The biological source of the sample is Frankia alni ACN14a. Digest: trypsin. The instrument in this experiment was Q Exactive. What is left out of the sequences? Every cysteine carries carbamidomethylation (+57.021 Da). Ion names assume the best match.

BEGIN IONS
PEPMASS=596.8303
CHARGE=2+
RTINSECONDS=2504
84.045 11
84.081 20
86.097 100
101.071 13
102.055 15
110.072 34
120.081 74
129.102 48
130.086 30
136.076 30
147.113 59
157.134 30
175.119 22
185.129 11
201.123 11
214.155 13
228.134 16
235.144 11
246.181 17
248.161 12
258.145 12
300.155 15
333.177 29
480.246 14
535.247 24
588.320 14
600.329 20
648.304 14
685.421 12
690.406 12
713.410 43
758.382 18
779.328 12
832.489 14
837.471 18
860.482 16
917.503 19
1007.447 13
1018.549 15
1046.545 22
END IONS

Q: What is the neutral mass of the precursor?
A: (m/z − 1.00728) × 2 = 1191.646 Da.

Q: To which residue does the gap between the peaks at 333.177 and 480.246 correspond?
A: The residue mass of phenylalanine (F) is 147.068, which matches the gap of 147.069.

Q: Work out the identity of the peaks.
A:
mz,ion
84.045,imm. E-18
84.081,imm. K-17
86.097,imm. L/I
102.055,imm. E
120.081,imm. F
129.102,y1-18
130.086,y1-17
147.113,y1
157.134,internal-AL-28
185.129,internal-AL
258.145,y2-18
333.177,y3
480.246,y4
588.320,precursor-17^2
600.329,b6
685.421,a7
713.410,b7
832.489,a8
860.482,b8
917.503,b9
1018.549,a10
1046.545,b10

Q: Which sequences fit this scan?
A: RLGAMALFGEK (prob. 0.98)

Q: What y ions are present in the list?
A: y1, y3 and y4.